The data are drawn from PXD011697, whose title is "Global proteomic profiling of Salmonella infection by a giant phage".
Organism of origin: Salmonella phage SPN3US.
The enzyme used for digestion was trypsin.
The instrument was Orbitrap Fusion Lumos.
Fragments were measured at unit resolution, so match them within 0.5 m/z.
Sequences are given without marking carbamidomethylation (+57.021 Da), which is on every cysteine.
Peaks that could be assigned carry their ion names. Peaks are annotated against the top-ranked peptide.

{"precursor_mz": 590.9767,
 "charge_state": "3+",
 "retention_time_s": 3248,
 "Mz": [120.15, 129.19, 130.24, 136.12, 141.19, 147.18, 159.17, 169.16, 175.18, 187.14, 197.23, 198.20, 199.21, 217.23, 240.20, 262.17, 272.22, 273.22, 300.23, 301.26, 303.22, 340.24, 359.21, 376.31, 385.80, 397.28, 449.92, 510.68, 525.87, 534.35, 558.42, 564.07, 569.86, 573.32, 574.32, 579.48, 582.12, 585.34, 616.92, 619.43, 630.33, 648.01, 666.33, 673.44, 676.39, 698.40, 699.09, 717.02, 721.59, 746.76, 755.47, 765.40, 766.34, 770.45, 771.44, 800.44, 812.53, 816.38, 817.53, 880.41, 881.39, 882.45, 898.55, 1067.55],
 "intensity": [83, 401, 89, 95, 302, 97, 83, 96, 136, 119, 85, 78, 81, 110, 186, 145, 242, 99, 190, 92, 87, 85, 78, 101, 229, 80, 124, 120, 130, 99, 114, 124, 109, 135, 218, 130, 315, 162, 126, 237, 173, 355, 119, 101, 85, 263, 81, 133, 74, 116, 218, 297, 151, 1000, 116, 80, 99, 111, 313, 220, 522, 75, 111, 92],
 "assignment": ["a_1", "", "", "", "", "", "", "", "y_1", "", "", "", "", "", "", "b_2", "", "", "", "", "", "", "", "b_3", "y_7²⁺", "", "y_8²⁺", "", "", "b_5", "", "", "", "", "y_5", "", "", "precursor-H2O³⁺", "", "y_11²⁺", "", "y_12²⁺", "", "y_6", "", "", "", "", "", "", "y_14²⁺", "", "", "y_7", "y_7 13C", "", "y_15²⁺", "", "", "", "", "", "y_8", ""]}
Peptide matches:
#1 M[Oxidation]NNTGPLEKPVTNALR, 0.99
Modifications: oxidation on M1
Mass error: -0.6 ppm
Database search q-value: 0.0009
Species: Salmonella phage
Observed mass: 1769.908 Da
Stretches of unproven order: P6-E8, T12-L15